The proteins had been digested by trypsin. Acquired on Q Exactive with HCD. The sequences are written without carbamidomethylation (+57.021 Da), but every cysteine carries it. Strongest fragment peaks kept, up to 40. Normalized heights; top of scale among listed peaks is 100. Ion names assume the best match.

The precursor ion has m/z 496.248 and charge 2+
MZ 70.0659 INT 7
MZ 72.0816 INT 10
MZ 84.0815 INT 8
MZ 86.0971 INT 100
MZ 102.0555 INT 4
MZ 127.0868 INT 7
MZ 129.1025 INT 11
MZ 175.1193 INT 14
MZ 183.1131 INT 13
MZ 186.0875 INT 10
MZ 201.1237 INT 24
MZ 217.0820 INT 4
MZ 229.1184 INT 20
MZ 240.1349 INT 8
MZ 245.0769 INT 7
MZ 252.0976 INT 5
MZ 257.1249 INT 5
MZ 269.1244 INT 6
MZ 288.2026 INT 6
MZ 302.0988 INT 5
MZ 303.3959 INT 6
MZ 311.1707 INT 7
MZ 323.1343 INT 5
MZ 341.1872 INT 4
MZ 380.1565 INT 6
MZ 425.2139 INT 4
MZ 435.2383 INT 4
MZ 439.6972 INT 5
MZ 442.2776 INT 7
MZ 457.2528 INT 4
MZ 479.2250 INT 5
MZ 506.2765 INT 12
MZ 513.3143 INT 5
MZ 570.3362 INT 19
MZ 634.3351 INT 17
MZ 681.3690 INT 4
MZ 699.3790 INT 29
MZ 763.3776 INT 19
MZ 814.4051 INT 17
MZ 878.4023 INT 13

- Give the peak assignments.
  86.0971: imm. L/I; 102.0555: imm. E; 175.1193: y1; 201.1237: a2; 217.0820: int DE-28; 229.1184: b2; 245.0769: int DE; 288.2026: y2; 302.0988: int DEG; 435.2383: y3; 442.2776: y4-64; 506.2765: y4; 513.3143: y5-64; 570.3362: y6-64; 634.3351: y6; 699.3790: y7-64; 763.3776: y7; 814.4051: y8-64; 878.4023: y8

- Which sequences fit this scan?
  IDEGAAM(ox)IR
Certainty: 99%
Other contenders: none close

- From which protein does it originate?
  Pyridoxal 5'-phosphate synthase subunit PdxS (pdxS, Q6M115), residues 139 to 147.